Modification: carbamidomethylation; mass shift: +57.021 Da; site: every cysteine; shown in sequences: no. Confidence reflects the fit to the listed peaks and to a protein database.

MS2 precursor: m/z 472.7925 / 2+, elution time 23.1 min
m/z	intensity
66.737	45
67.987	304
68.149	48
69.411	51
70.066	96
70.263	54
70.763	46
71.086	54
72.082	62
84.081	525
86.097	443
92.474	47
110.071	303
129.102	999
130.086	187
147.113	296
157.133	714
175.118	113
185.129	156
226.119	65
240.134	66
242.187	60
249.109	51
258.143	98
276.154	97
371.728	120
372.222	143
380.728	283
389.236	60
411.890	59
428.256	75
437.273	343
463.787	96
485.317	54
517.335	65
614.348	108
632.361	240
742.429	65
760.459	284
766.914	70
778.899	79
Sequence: ALKDKIEK (leaning, 75%); or AIKDKIEK (doubtful, 25%)
Peak labels, taking the likeliest candidate: imm(K-NH3) at 84.081, imm(L/I) at 86.097, y1-H2O at 129.102, y1-NH3 at 130.086, y1 at 147.113, a2 at 157.133, b2 at 185.129, int. LK at 242.187, y2-H2O at 258.143, y2 at 276.154, y6-H2O^2+ at 371.728, y6-NH3^2+ at 372.222, y6^2+ at 380.728, y3 at 389.236, b4 at 428.256, y7^2+ at 437.273, prec-H2O^2+ at 463.787, y4 at 517.335, y5-H2O at 614.348, y5 at 632.361, y6 at 760.459

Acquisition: Species listed for the study: Homo sapiens and Mus musculus. Digestion protease: trypsin. The data come from Q Exactive.